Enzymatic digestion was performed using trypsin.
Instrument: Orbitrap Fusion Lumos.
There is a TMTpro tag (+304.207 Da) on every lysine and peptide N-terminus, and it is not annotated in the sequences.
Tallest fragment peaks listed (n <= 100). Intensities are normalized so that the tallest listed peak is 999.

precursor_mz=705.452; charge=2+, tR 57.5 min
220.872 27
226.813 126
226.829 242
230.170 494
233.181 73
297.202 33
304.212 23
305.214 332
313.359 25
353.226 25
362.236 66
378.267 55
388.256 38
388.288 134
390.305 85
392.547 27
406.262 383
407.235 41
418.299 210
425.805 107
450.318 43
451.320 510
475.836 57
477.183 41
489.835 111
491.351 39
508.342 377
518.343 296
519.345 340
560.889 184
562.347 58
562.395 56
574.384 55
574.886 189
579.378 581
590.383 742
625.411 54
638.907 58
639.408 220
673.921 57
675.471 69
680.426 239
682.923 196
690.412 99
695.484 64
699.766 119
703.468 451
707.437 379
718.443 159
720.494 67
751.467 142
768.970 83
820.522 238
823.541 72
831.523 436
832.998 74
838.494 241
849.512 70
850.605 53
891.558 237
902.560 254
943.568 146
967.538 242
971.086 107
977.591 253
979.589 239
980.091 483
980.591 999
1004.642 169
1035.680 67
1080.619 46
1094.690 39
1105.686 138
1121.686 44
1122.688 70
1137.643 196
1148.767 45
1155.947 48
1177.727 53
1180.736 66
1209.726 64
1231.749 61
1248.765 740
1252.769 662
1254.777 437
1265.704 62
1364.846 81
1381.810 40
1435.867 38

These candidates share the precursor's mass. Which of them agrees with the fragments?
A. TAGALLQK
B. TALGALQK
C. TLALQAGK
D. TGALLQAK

C fits best. Matches (b and y ions) = 6 for A, 8 for B, 13 for C and 3 for D.

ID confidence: 99%
Peaks accounted for: 305.214 is cleaved tag | 378.267 is a1 | 406.262 is b1 | 451.320 is y1 | 491.351 is a2 | 508.342 is y2 | 519.345 is b2 | 562.347 is y3-NH3 | 579.378 is y3 | 590.383 is b3 | 675.471 is a4 | 690.412 is y4-NH3 | 703.468 is b4 | 707.437 is y4 | 820.522 is y5 | 831.523 is b5 | 891.558 is y6 | 902.560 is b6 | 1004.642 is y7
Likely interfering peptide: LKQGIESATQK, charge 3, m/z 705.77; its peaks: 680.426 is y3 | 751.467 is y4 | 838.494 is y5 | 850.605 is b2 | 967.538 is y6 | 1035.680 is b4 | 1080.619 is y7 | 1137.643 is y8 | 1148.767 is b5 | 1265.704 is y9 | 1364.846 is b7 | 1435.867 is b8